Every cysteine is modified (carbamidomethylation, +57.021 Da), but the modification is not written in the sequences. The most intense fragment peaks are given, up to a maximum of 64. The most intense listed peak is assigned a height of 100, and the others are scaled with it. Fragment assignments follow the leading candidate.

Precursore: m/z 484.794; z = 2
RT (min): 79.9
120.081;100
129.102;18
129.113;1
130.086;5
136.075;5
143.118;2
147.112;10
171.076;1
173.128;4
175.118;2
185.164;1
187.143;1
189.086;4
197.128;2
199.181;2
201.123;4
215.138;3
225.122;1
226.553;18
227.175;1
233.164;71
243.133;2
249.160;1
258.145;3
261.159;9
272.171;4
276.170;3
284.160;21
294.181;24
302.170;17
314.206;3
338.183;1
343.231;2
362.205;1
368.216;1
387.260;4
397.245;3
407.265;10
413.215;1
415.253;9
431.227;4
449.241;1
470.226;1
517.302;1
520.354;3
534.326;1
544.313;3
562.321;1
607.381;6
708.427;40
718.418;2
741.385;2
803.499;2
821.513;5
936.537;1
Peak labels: y_1 +K at 147.11; y_2 +F at 294.18; y_3 +I at 407.27; y_4 +I at 520.35; y_5 +S at 607.38; y_6 +T at 708.43; y_7 +I at 821.51; b_2 +FI at 261.16; b_3 +T at 362.21; b_4 +S at 449.24; b_5 +I at 562.32; y_1-H2O at 129.10; y_1-NH3 at 130.09; y_2-H2O at 276.17; y_7-H2O at 803.50; b_4-H2O at 431.23; b_5-H2O at 544.31; a_2 at 233.16; a_5 at 534.33; int(TS-H2O) at 171.08; int(SI-CO) at 173.13; int(IT-CO) at 187.14; int(TS) at 189.09; int(IT-H2O) at 197.13; int(II-CO) at 199.18; int(SI) at 201.12; int(IT) at 215.14; int(II) at 227.18; int(ITS-H2O) at 284.16; int(ITS) at 302.17; int(SII) at 314.21; int(ITSI) at 415.25; immonium F at 120.08
Peptide call: FITSIIFK - 0.99
Modifications: none | Theoretical neutral mass: 967.5743 Da | Explained intensity: 87% | Backbone bonds with an ion: 7 of 7 | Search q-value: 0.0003 | From protein: Serine phosphatase RsbU, regulator of sigma subunit (Ferpe_0331, H9UAC9) | Residues: 336-343

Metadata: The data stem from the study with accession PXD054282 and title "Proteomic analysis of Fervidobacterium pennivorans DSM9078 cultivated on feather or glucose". Organism: Fervidobacterium pennivorans DSM 9078. The sample: strain: DSM 9078; genome: CP003260. Proteins were proteolysed with trypsin. Which instrument? Orbitrap Exploris 480.